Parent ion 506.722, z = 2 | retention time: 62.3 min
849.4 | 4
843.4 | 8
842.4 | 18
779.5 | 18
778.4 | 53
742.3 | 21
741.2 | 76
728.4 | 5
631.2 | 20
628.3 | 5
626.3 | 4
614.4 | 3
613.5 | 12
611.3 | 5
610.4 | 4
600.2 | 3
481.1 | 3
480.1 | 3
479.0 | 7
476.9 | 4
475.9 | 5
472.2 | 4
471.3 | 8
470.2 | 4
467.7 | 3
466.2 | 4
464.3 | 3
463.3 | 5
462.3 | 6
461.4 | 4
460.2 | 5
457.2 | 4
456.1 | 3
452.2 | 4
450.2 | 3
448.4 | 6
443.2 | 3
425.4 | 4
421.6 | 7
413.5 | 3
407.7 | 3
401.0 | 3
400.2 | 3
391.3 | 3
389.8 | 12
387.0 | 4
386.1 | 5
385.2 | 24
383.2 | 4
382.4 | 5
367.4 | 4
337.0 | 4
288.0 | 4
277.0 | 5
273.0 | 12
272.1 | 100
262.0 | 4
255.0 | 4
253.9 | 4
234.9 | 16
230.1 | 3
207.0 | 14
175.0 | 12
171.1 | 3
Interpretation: YAFEDDPR, 99%
Modified residues: none; Elemental formula: C45H61N11O16; Explained intensity: 57%; Bond coverage: 6 of 7; Order not shown by the fragments: E4-D5
Peak assignments: 175.0 [y1], 207.0 [a2], 234.9 [b2], 272.1 [y2], 389.8 [y6++], 626.3 [b5], 631.2 [y5], 741.2 [b6], 742.3 [b6 M+1], 778.4 [y6], 779.5 [y6 M+1], 849.4 [y7]

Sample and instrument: The study covers Triticum aestivum and [Pennisetum] glaucum subsp. monodii. SDS/phenol protein extraction, SDS-PAGE pre-fractionation, in-gel trypsin digestion; 1 µg peptides on EASY-Spray C18 50 cm column, 90 min gradient, nESI-MS/MS on LTQ Orbitrap Elite, top-20 CID data-dependent acquisition; NSAF label-free quantification. Experimental condition: extract: total protein, SDS-PAGE pre-fractionated, in-gel tryptic digest. Proteins were digested with trypsin. Which instrument and fragmentation? LTQ Orbitrap Elite and CID. The fragment scans are low resolution (about ±0.5 m/z).